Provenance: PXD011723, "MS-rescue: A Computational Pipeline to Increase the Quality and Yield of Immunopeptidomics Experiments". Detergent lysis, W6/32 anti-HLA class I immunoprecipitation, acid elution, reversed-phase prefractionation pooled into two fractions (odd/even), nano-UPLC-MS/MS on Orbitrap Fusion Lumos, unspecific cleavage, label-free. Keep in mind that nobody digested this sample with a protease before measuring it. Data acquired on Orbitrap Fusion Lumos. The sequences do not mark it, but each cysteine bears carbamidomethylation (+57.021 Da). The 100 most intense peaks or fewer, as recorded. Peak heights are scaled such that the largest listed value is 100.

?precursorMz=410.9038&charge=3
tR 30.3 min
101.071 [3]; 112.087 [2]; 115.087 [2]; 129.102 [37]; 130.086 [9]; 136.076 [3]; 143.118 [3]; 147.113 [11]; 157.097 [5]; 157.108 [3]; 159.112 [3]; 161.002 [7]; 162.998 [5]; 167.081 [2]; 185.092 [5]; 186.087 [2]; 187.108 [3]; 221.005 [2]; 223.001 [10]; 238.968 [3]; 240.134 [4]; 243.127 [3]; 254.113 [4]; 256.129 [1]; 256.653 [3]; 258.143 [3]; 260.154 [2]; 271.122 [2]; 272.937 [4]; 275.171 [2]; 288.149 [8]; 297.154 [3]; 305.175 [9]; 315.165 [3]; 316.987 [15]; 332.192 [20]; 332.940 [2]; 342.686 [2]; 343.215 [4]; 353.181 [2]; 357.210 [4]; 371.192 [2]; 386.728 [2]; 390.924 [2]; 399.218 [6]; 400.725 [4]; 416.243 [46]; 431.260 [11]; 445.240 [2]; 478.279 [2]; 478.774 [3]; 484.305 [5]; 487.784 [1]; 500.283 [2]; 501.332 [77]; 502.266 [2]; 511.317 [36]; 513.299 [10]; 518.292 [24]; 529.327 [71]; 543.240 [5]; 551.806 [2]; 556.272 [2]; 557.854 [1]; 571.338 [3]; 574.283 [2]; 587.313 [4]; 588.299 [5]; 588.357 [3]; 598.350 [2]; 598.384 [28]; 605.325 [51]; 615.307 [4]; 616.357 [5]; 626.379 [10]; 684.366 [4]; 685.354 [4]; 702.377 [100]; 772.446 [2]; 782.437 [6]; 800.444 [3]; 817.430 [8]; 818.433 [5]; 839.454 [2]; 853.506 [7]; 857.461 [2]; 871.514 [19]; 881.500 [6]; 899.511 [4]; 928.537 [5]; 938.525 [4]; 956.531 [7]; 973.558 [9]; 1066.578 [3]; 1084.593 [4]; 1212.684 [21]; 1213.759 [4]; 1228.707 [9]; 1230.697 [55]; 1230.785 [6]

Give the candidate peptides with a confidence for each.
1) RMKLPSSVGQK - secure, 99%

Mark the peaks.
101.071 = Imm-Q, 112.087 = Imm-R-NH3, 129.102 = y1-H2O, 130.086 = y1-NH3, 147.113 = y1, 157.097 = internal-VG, 159.112 = internal-SV-CO, 167.081 = internal-PS-H2O, 185.092 = internal-PS, 186.087 = internal-GQ, 187.108 = internal-SV, 256.653 = b4-NH3^2, 258.143 = y2-NH3, 260.154 = a2, 271.122 = b2-NH3, 275.171 = y2, 288.149 = b2, 315.165 = y3-NH3, 332.192 = y3, 342.686 = y7-H2O^2, 357.210 = b6^2, 371.192 = internal-PSSV, 399.218 = b3-NH3, 400.725 = b7^2, 416.243 = b3, 431.260 = y4, 478.774 = b9^2, 500.283 = y5-H2O, 501.332 = a4, 511.317 = b4-H2O, 518.292 = y5, 529.327 = b4, 556.272 = internal-PSSVGQ, 587.313 = y6-H2O, 588.299 = y6-NH3, 598.384 = a5, 605.325 = y6, 626.379 = b5, 684.366 = y7-H2O, 685.354 = y7-NH3, 702.377 = y7, 772.446 = a7, 782.437 = b7-H2O, 800.444 = b7, 871.514 = a8, 881.500 = b8-H2O, 899.511 = b8, 928.537 = a9, 938.525 = b9-H2O, 956.531 = b9, 1066.578 = b10-H2O, 1084.593 = b10, 1230.697 = precursor

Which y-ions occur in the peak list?
y1, y2, y3, y4, y5, y6 and y7.